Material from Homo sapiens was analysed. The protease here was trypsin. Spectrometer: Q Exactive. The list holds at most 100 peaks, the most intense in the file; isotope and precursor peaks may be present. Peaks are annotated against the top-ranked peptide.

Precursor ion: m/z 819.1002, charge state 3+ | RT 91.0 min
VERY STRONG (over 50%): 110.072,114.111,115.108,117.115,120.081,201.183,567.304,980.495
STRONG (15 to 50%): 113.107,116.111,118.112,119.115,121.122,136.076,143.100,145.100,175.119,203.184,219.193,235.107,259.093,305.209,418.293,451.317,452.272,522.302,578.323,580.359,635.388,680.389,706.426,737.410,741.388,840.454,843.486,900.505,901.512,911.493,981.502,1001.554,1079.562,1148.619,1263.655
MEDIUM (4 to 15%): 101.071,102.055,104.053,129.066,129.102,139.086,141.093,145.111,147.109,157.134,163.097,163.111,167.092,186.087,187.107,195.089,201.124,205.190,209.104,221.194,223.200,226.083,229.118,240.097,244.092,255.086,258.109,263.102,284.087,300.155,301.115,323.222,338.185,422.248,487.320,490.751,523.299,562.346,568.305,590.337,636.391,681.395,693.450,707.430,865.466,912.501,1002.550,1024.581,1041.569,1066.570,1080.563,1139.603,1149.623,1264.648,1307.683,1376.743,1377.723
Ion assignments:
y1 175.119
y2 338.185
y4 522.302
y5 635.388
y6 706.426
y7 843.486
y7++ 422.248
y8 900.505
y9 1001.554
y10 1148.619
y11 1263.655
y12 1376.743
b1 452.272
b2 567.304
b3 680.389
b4 737.410
b5 865.466
b6 980.495
b7 1079.562
b9 1307.683
int(GH-CO) 167.092
int(GQ) 186.087
int(GH) 195.089
int(DL-CO) 201.124
int(HA) 209.104
int(DL) 229.118
int(DF-CO) 235.107
int(QD) 244.092
int(DF) 263.102
int(GQD) 301.115
immonium Q 101.071
immonium H 110.072
immonium Y 136.076
reporter ion 113.107
reporter ion 114.111
reporter ion 115.108
reporter ion 116.111
reporter ion 117.115
reporter ion 118.112
reporter ion 119.115
reporter ion 121.122
b2 13C 568.305
y5 13C 636.391
b3 13C 681.395
y6 13C 707.430
y8 13C 901.512
b6 13C 981.502
y9 13C 1002.550
b7 13C 1080.563
y10 13C 1149.623
y11 13C 1264.648
Possible identities:
#1 [+304.2054]-FDLGQDVIDFTGHALALYR (prob. 99%)
Molecular formula: C106[13C]7H171N28[15N]O32 | Precursor error: -2.5 ppm | Share of listed intensity explained: 62% | Cleavages seen: 17 of 18